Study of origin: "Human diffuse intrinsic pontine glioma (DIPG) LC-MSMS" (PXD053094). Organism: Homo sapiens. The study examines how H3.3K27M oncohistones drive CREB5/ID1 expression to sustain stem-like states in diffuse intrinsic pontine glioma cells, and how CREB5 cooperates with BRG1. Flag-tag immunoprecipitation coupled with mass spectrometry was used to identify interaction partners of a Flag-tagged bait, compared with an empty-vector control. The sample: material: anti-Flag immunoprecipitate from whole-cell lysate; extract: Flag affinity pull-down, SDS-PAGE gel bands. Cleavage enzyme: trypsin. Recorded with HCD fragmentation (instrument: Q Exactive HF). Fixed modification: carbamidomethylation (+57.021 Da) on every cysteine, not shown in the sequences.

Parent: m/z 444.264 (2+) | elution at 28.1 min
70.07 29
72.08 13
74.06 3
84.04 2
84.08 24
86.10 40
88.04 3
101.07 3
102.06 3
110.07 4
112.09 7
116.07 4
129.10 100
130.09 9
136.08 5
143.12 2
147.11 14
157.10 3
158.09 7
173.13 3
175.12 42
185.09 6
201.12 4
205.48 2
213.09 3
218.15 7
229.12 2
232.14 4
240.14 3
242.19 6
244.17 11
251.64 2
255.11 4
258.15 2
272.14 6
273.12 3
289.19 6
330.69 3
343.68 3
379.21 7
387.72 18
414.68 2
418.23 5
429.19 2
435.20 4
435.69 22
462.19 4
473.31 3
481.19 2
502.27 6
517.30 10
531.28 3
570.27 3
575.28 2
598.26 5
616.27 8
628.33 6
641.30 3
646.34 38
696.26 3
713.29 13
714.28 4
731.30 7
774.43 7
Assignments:
| m/z | ion |
|---|---|
| 72.08 | imm. V |
| 84.04 | imm. E-18 |
| 84.08 | imm. K-17 |
| 86.10 | imm. L/I |
| 102.06 | imm. E |
| 129.10 | y1-18 |
| 130.09 | y1-17 |
| 147.11 | y1 |
| 201.12 | y2-17 |
| 218.15 | y2 |
| 242.19 | b2 |
| 289.19 | y3 |
| 379.21 | y7-17(2+) |
| 387.72 | y7(2+) |
| 418.23 | y4 |
| 517.30 | y5 |
| 628.33 | y6-18 |
| 646.34 | y6 |
| 774.43 | y7 |
Sequence: LKEVEAAK
Probability: 99%
Other candidates: none
Mods: none
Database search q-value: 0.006
Protein: Protein kinase C and casein kinase substrate in neurons protein 2 (PACSIN2, Q9UNF0)
Location: 149-156
Taxon: Homo sapiens
Neutral mass: 886.513 Da
Order taken from the database: none